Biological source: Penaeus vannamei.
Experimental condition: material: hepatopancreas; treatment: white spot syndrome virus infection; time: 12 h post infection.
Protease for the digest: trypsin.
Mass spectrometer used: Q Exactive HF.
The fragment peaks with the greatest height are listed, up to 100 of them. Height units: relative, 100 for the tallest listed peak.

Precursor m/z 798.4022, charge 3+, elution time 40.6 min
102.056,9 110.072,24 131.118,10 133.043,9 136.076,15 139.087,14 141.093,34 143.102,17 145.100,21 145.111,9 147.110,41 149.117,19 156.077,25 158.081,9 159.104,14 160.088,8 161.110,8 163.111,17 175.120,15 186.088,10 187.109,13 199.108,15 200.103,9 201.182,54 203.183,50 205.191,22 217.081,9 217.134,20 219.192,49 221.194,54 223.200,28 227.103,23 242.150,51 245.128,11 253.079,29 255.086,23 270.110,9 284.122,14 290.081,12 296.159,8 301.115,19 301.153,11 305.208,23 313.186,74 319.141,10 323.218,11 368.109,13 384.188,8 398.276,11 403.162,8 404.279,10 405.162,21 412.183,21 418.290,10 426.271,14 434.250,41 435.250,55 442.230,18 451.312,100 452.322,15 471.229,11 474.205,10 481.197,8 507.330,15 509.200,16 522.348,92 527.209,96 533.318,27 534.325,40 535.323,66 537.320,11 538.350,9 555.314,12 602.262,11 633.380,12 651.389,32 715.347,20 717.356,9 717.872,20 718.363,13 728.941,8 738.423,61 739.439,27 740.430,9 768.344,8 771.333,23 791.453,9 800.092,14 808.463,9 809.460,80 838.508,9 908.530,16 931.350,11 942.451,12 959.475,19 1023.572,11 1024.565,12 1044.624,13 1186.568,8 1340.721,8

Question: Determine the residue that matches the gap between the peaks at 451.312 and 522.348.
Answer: The step is 71.036; alanine (A) has residue mass 71.037 and matches it.

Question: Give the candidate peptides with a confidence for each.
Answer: LQAIEC(cam)PFPEGQDVASEAK(itraq8), near certain

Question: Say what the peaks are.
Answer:
102.06: imm(E)
133.04: imm(C(cam))
242.15: b2
284.12: internal-PEG
296.16: b3-NH3
301.12: internal-GQD
313.19: b3
398.28: a4
403.16: internal-IEC(cam)
405.16: internal-C(cam)PF
412.18: internal-PEGQ
426.27: b4
442.23: internal-QAIE
451.31: y1
522.35: y2
527.21: internal-PEGQD
555.31: b5
633.38: y3-H2O
651.39: y3
715.35: b6
717.87: y11(2+)
738.42: y4
791.45: y5-H2O
809.46: y5
908.53: y6
942.45: b8-NH3
959.48: b8
1023.57: y7